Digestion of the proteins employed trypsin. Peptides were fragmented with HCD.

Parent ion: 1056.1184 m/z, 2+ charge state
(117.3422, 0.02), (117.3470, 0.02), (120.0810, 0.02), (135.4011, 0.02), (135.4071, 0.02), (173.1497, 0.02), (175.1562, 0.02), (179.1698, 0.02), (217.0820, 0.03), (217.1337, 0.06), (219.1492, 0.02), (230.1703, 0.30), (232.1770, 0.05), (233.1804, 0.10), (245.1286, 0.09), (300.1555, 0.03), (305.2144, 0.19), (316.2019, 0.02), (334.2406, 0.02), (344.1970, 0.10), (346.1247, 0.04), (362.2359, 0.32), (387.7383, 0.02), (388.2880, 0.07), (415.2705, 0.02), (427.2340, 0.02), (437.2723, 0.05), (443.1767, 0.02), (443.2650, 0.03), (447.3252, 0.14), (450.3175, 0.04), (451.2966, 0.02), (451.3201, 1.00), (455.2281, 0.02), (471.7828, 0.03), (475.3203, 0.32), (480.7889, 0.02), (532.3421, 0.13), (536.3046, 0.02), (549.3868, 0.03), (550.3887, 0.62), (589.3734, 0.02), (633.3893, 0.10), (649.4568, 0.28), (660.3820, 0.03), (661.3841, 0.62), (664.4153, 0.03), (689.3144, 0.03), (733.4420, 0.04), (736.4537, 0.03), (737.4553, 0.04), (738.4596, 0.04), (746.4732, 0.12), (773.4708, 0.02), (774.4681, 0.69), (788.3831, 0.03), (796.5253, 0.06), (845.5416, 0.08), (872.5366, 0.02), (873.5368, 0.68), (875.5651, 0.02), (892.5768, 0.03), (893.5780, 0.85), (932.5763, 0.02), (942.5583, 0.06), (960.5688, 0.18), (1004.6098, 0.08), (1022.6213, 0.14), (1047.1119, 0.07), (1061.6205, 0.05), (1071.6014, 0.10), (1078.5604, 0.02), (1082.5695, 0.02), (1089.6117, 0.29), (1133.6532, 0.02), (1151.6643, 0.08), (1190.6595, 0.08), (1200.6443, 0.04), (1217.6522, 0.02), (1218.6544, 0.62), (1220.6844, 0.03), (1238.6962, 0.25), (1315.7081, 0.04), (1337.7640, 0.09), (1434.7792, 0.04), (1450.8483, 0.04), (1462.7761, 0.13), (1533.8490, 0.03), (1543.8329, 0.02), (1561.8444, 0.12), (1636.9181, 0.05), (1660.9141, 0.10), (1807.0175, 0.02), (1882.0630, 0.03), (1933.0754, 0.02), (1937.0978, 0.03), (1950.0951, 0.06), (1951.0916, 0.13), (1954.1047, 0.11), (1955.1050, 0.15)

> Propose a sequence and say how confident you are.
[TMTpro]-GIGELVSEEPFVVK[TMTpro], probability 99%

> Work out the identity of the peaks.
| m/z | ion |
|---|---|
| 451.3201 | y1 |
| 893.5780 | y5 |
| 774.4681 | b5 |
| 873.5368 | b6 |
| 661.3841 | b4 |
| 1218.6544 | b9 |
| 550.3887 | y2 |
| 362.2359 | b1 |
| 475.3203 | b2 |
| 1089.6117 | b8 |
| 649.4568 | y3 |
| 1238.6962 | y8 |
| 305.2144 | tag ion |
| 960.5688 | b7 |
| 447.3252 | a2 |
| 1022.6213 | y6 |
| 532.3421 | b3 |
| 1462.7761 | b11 |
| 1561.8444 | b12 |
| 746.4732 | a5 |
| 633.3893 | a4 |
| 344.1970 | internal PFV |
| 1071.6014 | b8-H2O |
| 1660.9141 | b13 |
| 245.1286 | internal PF |
| 1337.7640 | y9 |
| 845.5416 | a6 |
| 1190.6595 | a9 |
| 1151.6643 | y7 |
| 1004.6098 | y6-H2O |
| 1047.1119 | precursor-H2O^2 |
| 942.5583 | b7-H2O |
| 796.5253 | y4 |
| 217.1337 | internal PF-CO |
| 1636.9181 | y12 |
| 1061.6205 | a8 |
| 346.1247 | internal SEE |
| 1450.8483 | y10 |
| 1434.7792 | a11 |
| 1315.7081 | b10 |
| 1200.6443 | b9-H2O |
| 443.2650 | internal PFVV |
| 300.1555 | internal IGE |
| 1533.8490 | a12 |
| 1220.6844 | y8-H2O |
| 217.0820 | internal SE |
| 660.3820 | y9-H2O^2 |
| 120.0810 | immonium F |
| 1133.6532 | y7-H2O |
| 932.5763 | a7 |
| 443.1767 | internal SEEP |
| 1543.8329 | b12-H2O |
| 334.2406 | a1 |

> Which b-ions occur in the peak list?
b1, b2, b3, b4, b5, b6, b7, b8, b9, b10, b11, b12 and b13.

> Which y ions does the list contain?
y1, y2, y3, y4, y5, y6, y7, y8, y9, y10 and y12.

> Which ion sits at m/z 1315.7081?
m/z 1315.7081 represents b10, namely the first 10 residues (GIGELVSEEP), charge 1+.

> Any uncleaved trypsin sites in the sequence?
No, none.